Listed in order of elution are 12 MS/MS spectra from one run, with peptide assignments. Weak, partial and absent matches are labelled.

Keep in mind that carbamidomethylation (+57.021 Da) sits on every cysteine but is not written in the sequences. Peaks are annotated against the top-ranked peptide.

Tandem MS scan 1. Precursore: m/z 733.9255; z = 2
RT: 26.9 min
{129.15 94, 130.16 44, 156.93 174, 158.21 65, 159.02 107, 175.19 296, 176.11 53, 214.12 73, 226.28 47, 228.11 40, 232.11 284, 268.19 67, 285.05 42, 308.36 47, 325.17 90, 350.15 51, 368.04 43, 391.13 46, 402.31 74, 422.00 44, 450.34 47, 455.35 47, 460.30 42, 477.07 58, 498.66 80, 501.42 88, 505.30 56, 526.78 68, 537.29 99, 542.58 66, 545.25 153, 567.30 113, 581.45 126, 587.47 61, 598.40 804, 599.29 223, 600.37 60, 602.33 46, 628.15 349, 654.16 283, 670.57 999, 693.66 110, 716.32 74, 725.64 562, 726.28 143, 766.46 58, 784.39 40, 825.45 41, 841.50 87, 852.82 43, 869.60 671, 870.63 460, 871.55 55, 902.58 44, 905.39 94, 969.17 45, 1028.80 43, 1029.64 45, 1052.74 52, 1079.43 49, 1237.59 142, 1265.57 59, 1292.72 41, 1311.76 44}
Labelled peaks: 175.19 = y1 +R, 402.31 = y3 +QV, 869.60 = y7, 542.58 = y9^2 +VD, 285.05 = b2 +RQ, 598.40 = b5 +VVD, 158.21 = y1-NH3, 268.19 = b2-NH3, 581.45 = b5-NH3, 129.15 = a1, 455.35 = a4, 599.29 = b5+i, 870.63 = y7+i
Suggested sequence: RQVVDPLKEQVR (good)

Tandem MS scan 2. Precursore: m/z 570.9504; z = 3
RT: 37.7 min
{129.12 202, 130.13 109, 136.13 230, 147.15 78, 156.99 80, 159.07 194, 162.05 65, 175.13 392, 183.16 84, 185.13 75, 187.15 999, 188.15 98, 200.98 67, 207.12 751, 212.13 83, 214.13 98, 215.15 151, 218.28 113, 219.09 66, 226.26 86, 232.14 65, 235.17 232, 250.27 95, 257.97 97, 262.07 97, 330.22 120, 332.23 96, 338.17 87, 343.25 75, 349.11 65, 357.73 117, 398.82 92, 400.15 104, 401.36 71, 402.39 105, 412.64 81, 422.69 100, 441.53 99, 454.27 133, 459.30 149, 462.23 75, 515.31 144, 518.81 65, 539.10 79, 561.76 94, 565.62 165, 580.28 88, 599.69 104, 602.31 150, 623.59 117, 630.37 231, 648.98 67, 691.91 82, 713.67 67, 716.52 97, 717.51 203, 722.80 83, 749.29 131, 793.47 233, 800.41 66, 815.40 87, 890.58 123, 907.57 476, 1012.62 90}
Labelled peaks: 147.15 = y1 +K, 159.07 = y3^2 +GL, 402.39 = y7^2, 561.76 = y10^2 +FGD, 200.98 = b3^2 +IMR, 793.47 = b7, 129.12 = y1-H2O, 717.51 = b13-H2O^2
Suggested sequence: IMRSTFGDEIEDGLK (fair) or DVDAAYM[Oxidation]NKVELQAK (speculative)

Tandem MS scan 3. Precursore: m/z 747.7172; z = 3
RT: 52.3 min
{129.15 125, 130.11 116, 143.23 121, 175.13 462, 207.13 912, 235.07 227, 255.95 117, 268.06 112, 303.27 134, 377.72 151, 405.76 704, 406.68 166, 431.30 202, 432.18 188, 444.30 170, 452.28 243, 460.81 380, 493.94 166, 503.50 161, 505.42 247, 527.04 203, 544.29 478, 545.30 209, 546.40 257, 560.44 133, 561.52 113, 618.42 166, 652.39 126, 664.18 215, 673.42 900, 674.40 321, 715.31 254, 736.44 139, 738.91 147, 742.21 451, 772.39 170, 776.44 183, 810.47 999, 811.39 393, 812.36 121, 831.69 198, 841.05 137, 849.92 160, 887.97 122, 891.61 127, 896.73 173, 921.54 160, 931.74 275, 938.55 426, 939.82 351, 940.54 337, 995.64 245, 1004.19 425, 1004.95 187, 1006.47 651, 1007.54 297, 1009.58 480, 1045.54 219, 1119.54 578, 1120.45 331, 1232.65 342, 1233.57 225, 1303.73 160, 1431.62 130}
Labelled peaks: 175.13 = y1 +R, 303.27 = y2 +Q, 431.30 = y3 +Q, 544.29 = y4 +L, 673.42 = y5 +E, 810.47 = y6 +H, 405.76 = y6^2, 938.55 = y7 +Q, 1009.58 = y8 +A, 505.42 = y8^2, 618.42 = y10^2 +LL, 896.73 = y15^2, 939.82 = y16^2 +S, 1004.19 = y17^2 +Q, 235.07 = b2 +SF, 776.44 = b7, 1006.47 = b9 +DD, 1119.54 = b10 +L, 1232.65 = b11 +L, 1303.73 = b12 +A, 652.39 = b12^2, 1431.62 = b13 +Q, 921.54 = y7-NH3, 207.13 = a2, 560.44 = b10^2 or y14^3, 674.40 = y5+i, 1007.54 = b9+i, 1120.45 = b10+i, 1233.57 = b11+i
Suggested sequence: SFQSLGRDDLLAQHELQQR (firm)

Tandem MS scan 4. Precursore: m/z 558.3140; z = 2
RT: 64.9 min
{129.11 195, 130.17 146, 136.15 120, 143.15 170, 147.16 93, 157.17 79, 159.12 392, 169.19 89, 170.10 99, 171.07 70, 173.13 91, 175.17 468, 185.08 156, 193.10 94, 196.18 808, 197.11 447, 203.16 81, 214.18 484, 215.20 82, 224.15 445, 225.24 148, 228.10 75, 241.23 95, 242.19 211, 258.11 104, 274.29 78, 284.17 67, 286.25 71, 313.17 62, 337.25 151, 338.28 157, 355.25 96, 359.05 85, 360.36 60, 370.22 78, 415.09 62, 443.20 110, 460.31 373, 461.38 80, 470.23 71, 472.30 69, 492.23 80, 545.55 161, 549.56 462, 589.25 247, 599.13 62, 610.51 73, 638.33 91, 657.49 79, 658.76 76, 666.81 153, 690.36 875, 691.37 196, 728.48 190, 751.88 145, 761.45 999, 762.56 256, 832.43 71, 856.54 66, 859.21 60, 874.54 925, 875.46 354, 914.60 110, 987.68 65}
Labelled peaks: 175.17 = y1 +R, 274.29 = y2 +V, 460.31 = y3 +W, 589.25 = y4 +E, 690.36 = y5 +T, 761.45 = y6 +A, 874.54 = y7 +L, 987.68 = y8 +L, 242.19 = b2 +QL, 355.25 = b3 +L, 157.17 = y1-H2O, 443.20 = y3-NH3, 286.25 = y4-H2O^2, 856.54 = y7-H2O, 224.15 = b2-H2O, 337.25 = b3-H2O, 338.28 = b3-NH3, 638.33 = b6-H2O, 214.18 = a2, 549.56 = precursor-H2O^2, 159.12 = W immonium, 461.38 = y3+i, 691.37 = y5+i, 762.56 = y6+i, 875.46 = y7+i
Suggested sequence: QLLATEWVR (firm)

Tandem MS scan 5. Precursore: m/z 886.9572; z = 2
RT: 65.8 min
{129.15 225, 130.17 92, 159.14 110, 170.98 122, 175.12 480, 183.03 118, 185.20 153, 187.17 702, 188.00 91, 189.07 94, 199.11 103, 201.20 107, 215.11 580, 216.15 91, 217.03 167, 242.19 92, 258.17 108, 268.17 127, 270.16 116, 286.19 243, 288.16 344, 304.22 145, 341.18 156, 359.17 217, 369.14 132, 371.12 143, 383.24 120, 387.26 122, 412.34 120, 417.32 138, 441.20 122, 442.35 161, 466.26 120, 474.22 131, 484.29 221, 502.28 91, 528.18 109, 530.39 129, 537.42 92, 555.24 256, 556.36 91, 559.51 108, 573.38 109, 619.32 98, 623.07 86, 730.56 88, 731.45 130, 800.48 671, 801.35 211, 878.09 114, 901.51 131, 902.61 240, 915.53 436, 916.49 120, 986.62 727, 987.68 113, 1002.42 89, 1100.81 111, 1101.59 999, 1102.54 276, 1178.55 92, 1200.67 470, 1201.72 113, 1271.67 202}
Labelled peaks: 175.12 = y1 +R, 304.22 = y2 +E, 417.32 = y3 +I, 530.39 = y4 +I, 800.48 = y7 +GNV, 215.11 = b2 +TL, 286.19 = b3 +A, 387.26 = b4 +T, 502.28 = b5 +D, 573.38 = b6 +A, 268.17 = b3-H2O, 369.14 = b4-H2O, 484.29 = b5-H2O, 555.24 = b6-H2O, 187.17 = a2, 258.17 = a3, 359.17 = a4, 474.22 = a5, 556.36 = b6-H2O+i, 801.35 = y7+i
Suggested sequence: TLATDAVDANGNVIIER at M+1 (good) or DAAILSTCPDREIRR (speculative)

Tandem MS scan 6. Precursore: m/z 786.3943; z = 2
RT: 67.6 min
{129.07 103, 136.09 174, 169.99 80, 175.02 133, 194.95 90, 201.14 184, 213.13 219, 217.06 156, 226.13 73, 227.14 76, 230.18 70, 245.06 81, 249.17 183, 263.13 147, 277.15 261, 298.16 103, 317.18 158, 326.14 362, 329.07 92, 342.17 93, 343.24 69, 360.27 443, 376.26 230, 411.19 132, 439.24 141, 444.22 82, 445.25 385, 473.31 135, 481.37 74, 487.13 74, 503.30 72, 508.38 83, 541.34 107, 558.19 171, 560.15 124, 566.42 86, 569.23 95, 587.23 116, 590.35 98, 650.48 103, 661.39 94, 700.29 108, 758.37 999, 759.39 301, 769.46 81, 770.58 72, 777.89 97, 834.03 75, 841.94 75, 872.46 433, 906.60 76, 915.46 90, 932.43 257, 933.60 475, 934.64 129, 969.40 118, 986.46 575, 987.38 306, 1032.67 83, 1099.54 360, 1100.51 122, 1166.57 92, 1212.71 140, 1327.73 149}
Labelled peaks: 175.02 = y1 +R, 317.18 = y3 +AA, 503.30 = y5 +GE, 590.35 = y6 +S, 661.39 = y7 +A, 758.37 = y8 +P, 872.46 = y9 +N, 986.46 = y10 +N, 1099.54 = y11 +L, 1212.71 = y12 +I, 1327.73 = y13 +D, 245.06 = b2 +FP, 360.27 = b3 +D, 473.31 = b4 +I, 700.29 = b6 +LN, 541.34 = y11-H2O^2, 227.14 = b2-H2O, 342.17 = b3-H2O, 217.06 = a2, 445.25 = a4, 759.39 = y8+i, 987.38 = y10+i, 1100.51 = y11+i
Suggested sequence: FPDILNNPASGEAAR (firm)

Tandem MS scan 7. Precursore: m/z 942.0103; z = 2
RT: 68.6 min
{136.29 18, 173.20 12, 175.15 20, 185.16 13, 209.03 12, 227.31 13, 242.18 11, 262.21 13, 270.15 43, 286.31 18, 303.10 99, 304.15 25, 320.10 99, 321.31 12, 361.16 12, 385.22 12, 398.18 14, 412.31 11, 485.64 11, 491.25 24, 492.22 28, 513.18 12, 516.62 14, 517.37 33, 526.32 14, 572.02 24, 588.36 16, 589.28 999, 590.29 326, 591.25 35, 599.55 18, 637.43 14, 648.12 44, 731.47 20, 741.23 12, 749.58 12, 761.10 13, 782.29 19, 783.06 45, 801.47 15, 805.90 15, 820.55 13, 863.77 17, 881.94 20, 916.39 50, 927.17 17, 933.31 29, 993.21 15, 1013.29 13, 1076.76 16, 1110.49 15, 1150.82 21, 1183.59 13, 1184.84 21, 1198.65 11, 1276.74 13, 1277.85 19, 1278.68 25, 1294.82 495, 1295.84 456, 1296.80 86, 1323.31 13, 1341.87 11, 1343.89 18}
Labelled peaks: 916.39 = y10, 1294.82 = y14, 648.12 = y14^2, 320.10 = b2 +YR, 589.28 = b5 +PGD, 303.10 = b2-NH3, 572.02 = b5-NH3, 590.29 = b5+i, 1295.84 = y14+i
Suggested sequence: YRPGDPPLAGSLLIGGSGR (good)

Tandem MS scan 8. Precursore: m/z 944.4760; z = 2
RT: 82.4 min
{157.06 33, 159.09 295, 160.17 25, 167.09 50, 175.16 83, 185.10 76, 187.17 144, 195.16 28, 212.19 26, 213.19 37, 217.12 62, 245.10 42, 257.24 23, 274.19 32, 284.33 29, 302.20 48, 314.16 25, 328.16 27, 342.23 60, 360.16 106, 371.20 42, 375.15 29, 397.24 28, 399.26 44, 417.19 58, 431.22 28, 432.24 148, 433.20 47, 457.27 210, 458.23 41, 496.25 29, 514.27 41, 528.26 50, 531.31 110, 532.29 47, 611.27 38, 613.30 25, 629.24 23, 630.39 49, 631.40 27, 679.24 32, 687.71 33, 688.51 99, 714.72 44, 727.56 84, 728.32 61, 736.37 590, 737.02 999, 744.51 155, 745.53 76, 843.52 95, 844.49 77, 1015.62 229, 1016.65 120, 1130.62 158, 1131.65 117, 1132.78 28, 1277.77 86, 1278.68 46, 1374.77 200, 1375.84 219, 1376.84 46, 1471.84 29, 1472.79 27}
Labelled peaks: 175.16 = y1 +R, 375.15 = y3 +TV, 432.24 = y4 +G, 531.31 = y5 +V, 630.39 = y6 +V, 744.51 = y7 +N, 843.52 = y8 +V, 1015.62 = y10 +AT, 1130.62 = y11 +D, 1277.77 = y12 +F, 1374.77 = y13 +P, 1471.84 = y14 +P, 736.37 = y14^2, 187.17 = b2 +SV, 302.20 = b3 +D, 417.19 = b4 +D, 514.27 = b5 +P, 611.27 = b6 +P, 157.06 = y1-H2O, 257.24 = y2-NH3, 613.30 = y6-NH3, 399.26 = b4-H2O, 496.25 = b5-H2O, 159.09 = a2, 727.56 = y14-H2O^2 or y7-NH3, 433.20 = y4+i, 532.29 = y5+i, 745.53 = y7+i, 1016.65 = y10+i, 1131.65 = y11+i, 1278.68 = y12+i, 1472.79 = y14+i
Suggested sequence: SVDDPPFDATVNVVGTVR (firm)

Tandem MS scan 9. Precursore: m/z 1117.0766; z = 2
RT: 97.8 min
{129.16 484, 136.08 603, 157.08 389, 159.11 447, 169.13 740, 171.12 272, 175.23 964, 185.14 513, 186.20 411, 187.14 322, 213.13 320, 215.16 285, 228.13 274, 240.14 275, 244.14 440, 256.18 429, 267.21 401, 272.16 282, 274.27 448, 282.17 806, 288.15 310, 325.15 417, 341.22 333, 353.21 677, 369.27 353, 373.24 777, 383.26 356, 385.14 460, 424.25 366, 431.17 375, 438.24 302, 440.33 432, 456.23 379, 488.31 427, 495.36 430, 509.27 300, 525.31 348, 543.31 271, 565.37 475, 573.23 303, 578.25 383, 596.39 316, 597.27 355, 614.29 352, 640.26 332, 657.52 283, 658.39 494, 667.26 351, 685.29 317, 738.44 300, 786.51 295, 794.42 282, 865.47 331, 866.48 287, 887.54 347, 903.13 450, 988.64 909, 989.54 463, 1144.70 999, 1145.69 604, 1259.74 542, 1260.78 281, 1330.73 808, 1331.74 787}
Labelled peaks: 175.23 = y1 +R, 274.27 = y2 +V, 373.24 = y3 +V, 488.31 = y4 +D, 658.39 = y6 +GL, 786.51 = y7 +Q, 887.54 = y8 +T, 988.64 = y9 +T, 1144.70 = y11 +GV, 1259.74 = y12 +D, 1330.73 = y13 +A, 543.31 = b6, 614.29 = b7 +A, 685.29 = b8 +A, 244.14 = b3-H2O, 341.22 = b4-H2O, 525.31 = b6-H2O, 596.39 = b7-H2O, 738.44 = b9-H2O, 657.52 = a8, 157.08 = b2-H2O or y1-H2O, 989.54 = y9+i, 1145.69 = y11+i, 1260.78 = y12+i, 1331.74 = y13+i
Suggested sequence: SSSPALAAAFADGVTTQGLDVVR (firm)

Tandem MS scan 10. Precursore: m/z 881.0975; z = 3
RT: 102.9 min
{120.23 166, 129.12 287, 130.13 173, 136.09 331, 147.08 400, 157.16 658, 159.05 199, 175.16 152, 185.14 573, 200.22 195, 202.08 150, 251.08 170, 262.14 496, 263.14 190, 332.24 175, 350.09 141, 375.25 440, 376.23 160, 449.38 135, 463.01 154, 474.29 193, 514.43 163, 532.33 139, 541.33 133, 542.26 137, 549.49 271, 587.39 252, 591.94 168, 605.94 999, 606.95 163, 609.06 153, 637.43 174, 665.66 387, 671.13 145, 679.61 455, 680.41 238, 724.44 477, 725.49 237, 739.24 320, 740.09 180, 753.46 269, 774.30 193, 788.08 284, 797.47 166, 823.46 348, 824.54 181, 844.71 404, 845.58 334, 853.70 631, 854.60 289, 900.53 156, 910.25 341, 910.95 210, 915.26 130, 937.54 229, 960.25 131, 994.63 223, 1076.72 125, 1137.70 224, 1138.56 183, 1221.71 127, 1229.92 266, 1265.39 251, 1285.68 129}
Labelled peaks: 147.08 = y1 +K, 262.14 = y2 +D, 375.25 = y3 +L, 474.29 = y4 +V, 637.43 = y5 +Y, 724.44 = y6 +S, 823.46 = y7 +V, 1137.70 = y10 +SNL, 185.14 = b2 +IA, 541.33 = b9^2, 605.94 = b10^2 +E, 679.61 = b11^2 +F, 853.70 = b14^2 +FSN, 910.25 = b15^2 +L, 129.12 = y1-H2O, 797.47 = b7-H2O, 157.16 = a2, 120.23 = F immonium, 136.09 = Y immonium, 376.23 = y3+i, 725.49 = y6+i, 824.54 = y7+i, 1138.56 = y10+i
Suggested sequence: IATDEERHEEFFSNLVSYVLDK (firm)

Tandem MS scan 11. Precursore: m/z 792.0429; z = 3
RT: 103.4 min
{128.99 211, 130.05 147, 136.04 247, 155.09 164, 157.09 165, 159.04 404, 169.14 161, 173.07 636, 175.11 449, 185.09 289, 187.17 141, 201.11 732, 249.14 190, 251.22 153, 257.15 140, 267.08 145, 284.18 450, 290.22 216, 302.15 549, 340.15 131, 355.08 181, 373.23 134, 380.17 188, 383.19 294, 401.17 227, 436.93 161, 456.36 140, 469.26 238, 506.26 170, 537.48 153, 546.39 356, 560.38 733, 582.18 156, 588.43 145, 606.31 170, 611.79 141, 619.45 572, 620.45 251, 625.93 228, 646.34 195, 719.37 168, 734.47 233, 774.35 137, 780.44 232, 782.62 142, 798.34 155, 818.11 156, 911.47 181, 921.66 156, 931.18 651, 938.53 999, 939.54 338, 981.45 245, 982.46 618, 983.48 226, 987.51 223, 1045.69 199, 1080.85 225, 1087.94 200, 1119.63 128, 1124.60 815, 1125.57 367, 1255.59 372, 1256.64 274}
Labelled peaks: 175.11 = y1 +R, 506.26 = y4 +VTM, 619.45 = y5 +L, 734.47 = y6 +D, 938.53 = y8 +FG, 1124.60 = y9 +W, 1255.59 = y10 +M, 798.34 = y13^2 +MAH, 931.18 = y15^2 +HE, 987.51 = y16^2 +L, 1087.94 = y18^2 +TV, 201.11 = b2 +AE, 302.15 = b3 +T, 401.17 = b4 +V, 780.44 = b7 +LHE, 911.47 = b8 +M, 456.36 = b8^2, 982.46 = b9 +A, 1119.63 = b10 +H, 560.38 = b10^2, 625.93 = b11^2 +M, 157.09 = y1-H2O, 284.18 = b3-H2O, 383.19 = b4-H2O, 173.07 = a2, 373.23 = a4, 159.04 = W immonium, 620.45 = y5+i, 939.54 = y8+i, 983.48 = b9+i, 1125.57 = y9+i, 1256.64 = y10+i
Suggested sequence: AETVLHEMAHMWFGDLVTMR (firm)

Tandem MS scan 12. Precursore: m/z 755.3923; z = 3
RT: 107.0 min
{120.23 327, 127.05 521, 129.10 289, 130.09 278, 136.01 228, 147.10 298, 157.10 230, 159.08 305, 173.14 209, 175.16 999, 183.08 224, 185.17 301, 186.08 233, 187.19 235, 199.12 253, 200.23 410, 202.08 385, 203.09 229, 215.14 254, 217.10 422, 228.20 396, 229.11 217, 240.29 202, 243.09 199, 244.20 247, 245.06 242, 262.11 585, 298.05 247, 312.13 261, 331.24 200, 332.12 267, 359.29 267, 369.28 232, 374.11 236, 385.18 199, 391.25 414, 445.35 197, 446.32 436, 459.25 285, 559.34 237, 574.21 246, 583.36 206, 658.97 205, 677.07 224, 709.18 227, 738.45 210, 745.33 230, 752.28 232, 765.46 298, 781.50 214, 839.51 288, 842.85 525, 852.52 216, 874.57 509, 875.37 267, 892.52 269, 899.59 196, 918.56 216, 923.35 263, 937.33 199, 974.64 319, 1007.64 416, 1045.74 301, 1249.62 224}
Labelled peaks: 147.10 = y1 +K, 359.29 = y3 +IV, 974.64 = y9, 1045.74 = y10 +A, 765.46 = y14^2, 874.57 = y16^2 +AM[Oxidation], 129.10 = y1-H2O, 228.20 = y2-H2O, 899.59 = y8-H2O, 185.17 = b2-H2O, 175.16 = a2, 262.11 = a3, 709.18 = y13^2 or b14-H2O^2
Suggested sequence: AMSNIAM[Oxidation]LLEEAGSSLRDIVK (good)

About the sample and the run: Species: Mycolicibacterium smegmatis. Experimental condition: material: whole cells; medium: Middlebrook 7H9; time: mid-exponential phase (OD600 0.8); genotype: wild type. For digestion, trypsin was used. Instrument: Orbitrap Fusion. Fragments were measured at unit resolution, so match them within 0.5 m/z.